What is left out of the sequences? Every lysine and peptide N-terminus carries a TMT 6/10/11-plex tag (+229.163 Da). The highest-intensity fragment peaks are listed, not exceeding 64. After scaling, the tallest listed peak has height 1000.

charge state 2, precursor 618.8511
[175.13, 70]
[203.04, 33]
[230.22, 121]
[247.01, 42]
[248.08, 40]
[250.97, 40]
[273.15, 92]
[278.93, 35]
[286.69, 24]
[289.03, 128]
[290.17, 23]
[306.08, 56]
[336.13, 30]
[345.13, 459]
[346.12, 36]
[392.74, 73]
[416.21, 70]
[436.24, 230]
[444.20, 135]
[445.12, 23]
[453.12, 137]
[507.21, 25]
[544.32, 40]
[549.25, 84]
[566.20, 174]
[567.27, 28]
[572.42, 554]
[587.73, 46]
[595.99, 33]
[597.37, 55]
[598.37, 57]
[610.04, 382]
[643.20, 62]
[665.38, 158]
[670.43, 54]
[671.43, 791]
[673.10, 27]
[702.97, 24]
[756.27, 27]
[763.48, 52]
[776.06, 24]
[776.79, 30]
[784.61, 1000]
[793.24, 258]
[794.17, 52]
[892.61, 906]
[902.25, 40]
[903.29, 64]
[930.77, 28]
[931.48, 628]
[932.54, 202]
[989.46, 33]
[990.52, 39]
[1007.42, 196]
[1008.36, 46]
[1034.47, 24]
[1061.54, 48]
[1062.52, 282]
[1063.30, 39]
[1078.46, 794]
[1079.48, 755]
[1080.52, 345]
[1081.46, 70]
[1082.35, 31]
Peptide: DVQVLFMR
ID confidence: firm
Also possible: none in contention
Mods: only the fixed ones
Calculated mass: 1235.6899 Da
Precursor mass error: -1.8 ppm
Matched intensity: 65%
Backbone bonds with an ion: 7 of 7
Source protein: 5-oxoprolinase (OPLAH, O14841)
Species: Homo sapiens
What each peak is: y1 (175.13) | y2-NH3 (289.03) | y2 (306.08) | b1 (345.13) | a2 (416.21) | y3-NH3 (436.24) | b2 (444.20) | b2 iso1 (445.12) | y3 (453.12) | a3 (544.32) | y4-NH3 (549.25) | y4 (566.20) | y4 iso1 (567.27) | b3 (572.42) | parent-H2O(2+) (610.04) | y5 (665.38) | b4 (671.43) | b5 (784.61) | y6 (793.24) | y6 iso1 (794.17) | y7 (892.61) | b6 (931.48) | b6 iso1 (932.54) | b7 (1062.52)

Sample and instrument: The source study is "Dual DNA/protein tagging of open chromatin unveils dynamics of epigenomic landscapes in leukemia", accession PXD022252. Derived from Homo sapiens. Biotin-labelled nuclear lysates enriched on streptavidin beads, on-bead LysC/trypsin digestion, TMT labelling, pooling, basic reversed-phase fractionation into 24 fractions; nanoLC on Accucore C18, Orbitrap Fusion with SPS-MS3 TMT quantification. Sample details: material: nuclear lysate; extract: streptavidin enrichment of biotin-tagged chromatin proteins. Peptides were produced with trypsin as the protease. Spectra were acquired by CID fragmentation; the instrument was LTQ Orbitrap. Fragments were measured at unit resolution, so match them within 0.5 m/z.